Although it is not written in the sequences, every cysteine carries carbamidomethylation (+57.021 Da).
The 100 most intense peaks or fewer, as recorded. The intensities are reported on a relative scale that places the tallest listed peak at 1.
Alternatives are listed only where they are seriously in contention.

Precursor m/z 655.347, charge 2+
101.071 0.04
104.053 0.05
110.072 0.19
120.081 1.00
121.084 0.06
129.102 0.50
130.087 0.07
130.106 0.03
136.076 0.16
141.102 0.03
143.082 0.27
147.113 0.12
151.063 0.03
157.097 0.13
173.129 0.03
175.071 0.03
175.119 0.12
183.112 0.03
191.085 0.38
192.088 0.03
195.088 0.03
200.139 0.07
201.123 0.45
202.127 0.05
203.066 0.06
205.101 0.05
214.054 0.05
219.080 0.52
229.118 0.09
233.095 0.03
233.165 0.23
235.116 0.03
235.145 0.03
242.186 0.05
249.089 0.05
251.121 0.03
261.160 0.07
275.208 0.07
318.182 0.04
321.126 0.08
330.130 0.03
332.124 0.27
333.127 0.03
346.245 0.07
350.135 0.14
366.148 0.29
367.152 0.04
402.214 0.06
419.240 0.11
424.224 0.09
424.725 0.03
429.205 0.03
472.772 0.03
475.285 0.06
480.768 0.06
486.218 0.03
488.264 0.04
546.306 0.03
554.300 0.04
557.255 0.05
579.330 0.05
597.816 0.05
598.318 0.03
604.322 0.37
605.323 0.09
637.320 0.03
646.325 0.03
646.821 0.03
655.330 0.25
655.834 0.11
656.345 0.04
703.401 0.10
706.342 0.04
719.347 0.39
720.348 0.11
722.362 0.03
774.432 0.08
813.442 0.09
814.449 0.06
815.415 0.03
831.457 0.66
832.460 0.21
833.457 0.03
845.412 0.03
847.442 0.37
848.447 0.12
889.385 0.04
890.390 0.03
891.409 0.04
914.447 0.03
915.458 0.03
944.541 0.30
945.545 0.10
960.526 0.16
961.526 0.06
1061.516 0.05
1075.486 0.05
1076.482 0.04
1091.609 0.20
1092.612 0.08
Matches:
1. SMFLGAVEEAKK, 99%
Modified residues: none
Elemental formula: C58H96N14O18S
Backbone bonds with an ion: 9 of 11
Protein: Alpha-aminoadipic semialdehyde dehydrogenase (ALDH7A1, P49419)
Species: Homo sapiens
Precursor neutral mass: 1308.679 Da
Residues whose order the peaks leave open: S1-M2, V7-E8
Assigned peaks:
147.113 y1
275.208 y2
346.245 y3
475.285 y4
703.401 y6
774.432 y7
831.457 y8
944.541 y9
472.772 y9++
1091.609 y10
546.306 y10++
219.080 b2
366.148 b3
129.102 y1-H2O
130.087 y1-NH3
813.442 y8-H2O
191.085 a2
200.139 int AK
201.123 int VE-CO
229.118 int VE
233.165 int FL-CO
261.160 int FL
318.182 int FLG
330.130 int EEA
104.053 immonium M
120.081 immonium F
121.084 immonium F iso1
130.106 y1-H2O iso1
192.088 a2 iso1
202.127 int VE-CO iso1
367.152 b3 iso1
814.449 y8-H2O iso1
832.460 y8 iso1
833.457 y8 iso2
945.545 y9 iso1
1092.612 y10 iso1

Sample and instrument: The biological source of the sample is Homo sapiens. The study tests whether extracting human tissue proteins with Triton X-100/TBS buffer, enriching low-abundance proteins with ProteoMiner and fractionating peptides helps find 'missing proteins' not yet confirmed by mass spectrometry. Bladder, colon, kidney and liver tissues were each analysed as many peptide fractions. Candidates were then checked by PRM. Recorded for this sample: material: liver tissue; method: LC-MS/MS, Q Exactive HF. Fragmentation was carried out by HCD.